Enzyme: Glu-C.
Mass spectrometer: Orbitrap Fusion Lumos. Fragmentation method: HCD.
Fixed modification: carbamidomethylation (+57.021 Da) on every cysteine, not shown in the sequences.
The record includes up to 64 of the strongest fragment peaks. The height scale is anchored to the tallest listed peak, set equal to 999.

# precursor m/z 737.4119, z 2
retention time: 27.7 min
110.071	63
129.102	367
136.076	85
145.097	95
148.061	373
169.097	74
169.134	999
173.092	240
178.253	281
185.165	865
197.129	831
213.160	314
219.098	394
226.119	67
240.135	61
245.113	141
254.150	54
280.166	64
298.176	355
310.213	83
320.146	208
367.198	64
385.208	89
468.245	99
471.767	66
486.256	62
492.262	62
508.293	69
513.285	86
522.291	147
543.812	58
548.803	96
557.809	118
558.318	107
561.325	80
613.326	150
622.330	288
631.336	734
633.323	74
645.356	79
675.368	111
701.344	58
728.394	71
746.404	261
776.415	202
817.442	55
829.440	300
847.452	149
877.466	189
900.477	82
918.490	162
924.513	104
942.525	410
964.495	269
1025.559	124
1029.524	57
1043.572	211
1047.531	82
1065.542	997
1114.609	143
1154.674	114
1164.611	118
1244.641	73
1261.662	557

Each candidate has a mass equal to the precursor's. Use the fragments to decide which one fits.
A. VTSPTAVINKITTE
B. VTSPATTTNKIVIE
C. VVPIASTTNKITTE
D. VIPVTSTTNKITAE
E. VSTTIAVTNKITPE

D - VIPVTSTTNKITAE.

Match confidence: 99%
Explained peaks:
ion	m/z
y(1) +E	148.06
y(2) +A	219.10
y(3) +T	320.15
y(5) +KI	561.33
y(6) +N	675.37
y(7) +T	776.42
y(8) +T	877.47
y(9) +S	964.50
y(10) +T	1065.54
y(11) +V	1164.61
y(12) +P	1261.66
y(12)^2	631.34
b(2) +VI	213.16
b(3) +P	310.21
b(11)	1154.67
y(10)-H2O	1047.53
y(12)-NH3	1244.64
y(12)-H2O^2	622.33
a(2)	185.17
TA-CO internal	145.10
PV-CO internal	169.13
TA internal	173.09
PV internal	197.13
PVT-H2O internal	280.17
PVT internal	298.18
PVTS internal	385.21
PVTST internal	486.26